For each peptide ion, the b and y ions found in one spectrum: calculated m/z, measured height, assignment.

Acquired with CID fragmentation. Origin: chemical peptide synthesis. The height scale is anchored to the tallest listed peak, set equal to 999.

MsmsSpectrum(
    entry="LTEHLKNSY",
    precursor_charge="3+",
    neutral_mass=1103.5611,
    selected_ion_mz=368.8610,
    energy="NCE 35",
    peakList=[
    (182.081, 40, "y1"),
    (215.139, 50, "b2"),
    (241.124, 10, "b4²⁺"),
    (312.671, 20, "y5²⁺"),
    (381.201, 50, "y6²⁺"),
    (445.722, 280, "y7²⁺"),
    (462.251, 50, "b8²⁺"),
    (481.241, 20, "b4"),
    (496.246, 999, "y8²⁺"),
    (511.251, 20, "y4"),
    (624.335, 20, "y5")
]
)

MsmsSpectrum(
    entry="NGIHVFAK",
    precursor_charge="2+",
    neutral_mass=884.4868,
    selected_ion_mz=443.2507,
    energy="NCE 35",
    peakList=[
    (147.113, 40, "y1"),
    (172.072, 110, "b2"),
    (218.150, 40, "y2"),
    (285.156, 330, "b3"),
    (301.176, 90, "y5²⁺"),
    (357.719, 140, "y6²⁺"),
    (365.218, 160, "y3"),
    (386.229, 330, "y7²⁺"),
    (422.215, 100, "b4"),
    (464.287, 160, "y4"),
    (521.283, 80, "b5"),
    (601.346, 999, "y5"),
    (668.352, 60, "b6"),
    (714.430, 100, "y6"),
    (739.389, 170, "b7"),
    (771.451, 30, "y7")
]
)

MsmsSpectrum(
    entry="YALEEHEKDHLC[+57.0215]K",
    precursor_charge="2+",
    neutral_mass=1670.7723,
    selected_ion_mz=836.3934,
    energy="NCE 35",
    peakList=[
    (307.143, 325, "y2"),
    (348.192, 50, "b3"),
    (372.172, 25, "b6²⁺"),
    (420.228, 175, "y3"),
    (465.229, 25, "y7²⁺"),
    (477.234, 100, "b4"),
    (533.759, 25, "y8²⁺"),
    (557.286, 874, "y4"),
    (558.254, 125, "b9²⁺"),
    (606.277, 150, "b5"),
    (662.801, 100, "y10²⁺"),
    (672.313, 425, "y5"),
    (683.325, 275, "b11²⁺"),
    (719.343, 300, "y11²⁺"),
    (743.336, 300, "b6"),
    (754.862, 375, "y12²⁺"),
    (763.341, 999, "b12²⁺"),
    (800.408, 375, "y6"),
    (872.378, 500, "b7"),
    (929.451, 225, "y7"),
    (1000.473, 225, "b8"),
    (1066.510, 575, "y8"),
    (1115.500, 824, "b9"),
    (1195.552, 275, "y9"),
    (1252.559, 250, "b10"),
    (1324.595, 125, "y10"),
    (1365.643, 549, "b11")
]
)

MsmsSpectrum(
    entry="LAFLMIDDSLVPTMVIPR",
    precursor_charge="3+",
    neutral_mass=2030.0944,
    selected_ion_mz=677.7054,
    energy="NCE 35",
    peakList=[
    (272.172, 80, "y2"),
    (308.186, 40, "y5²⁺"),
    (332.197, 140, "b3"),
    (385.256, 160, "y3"),
    (407.236, 280, "y7²⁺"),
    (445.281, 340, "b4"),
    (456.770, 539, "y8²⁺"),
    (484.324, 100, "y4"),
    (513.312, 180, "y9²⁺"),
    (556.828, 40, "y10²⁺"),
    (576.321, 579, "b5"),
    (614.342, 80, "y11²⁺"),
    (615.365, 100, "y5"),
    (671.855, 40, "y12²⁺"),
    (689.405, 260, "b6"),
    (716.412, 20, "y6"),
    (728.397, 220, "y13²⁺"),
    (793.918, 40, "y14²⁺"),
    (804.432, 160, "b7"),
    (813.465, 240, "y7"),
    (850.460, 100, "y15²⁺"),
    (912.534, 40, "y8"),
    (919.459, 100, "b8"),
    (923.994, 60, "y16²⁺"),
    (959.512, 20, "y17²⁺"),
    (1006.491, 100, "b9"),
    (1112.650, 180, "y10"),
    (1119.575, 439, "b10"),
    (1218.644, 999, "b11")
]
)

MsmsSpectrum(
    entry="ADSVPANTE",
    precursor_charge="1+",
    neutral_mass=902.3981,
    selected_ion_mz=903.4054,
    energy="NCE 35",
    peakList=[
    (531.241, 999, "y5"),
    (630.309, 20, "y6"),
    (655.305, 40, "b7"),
    (717.341, 20, "y7"),
    (756.352, 110, "b8")
]
)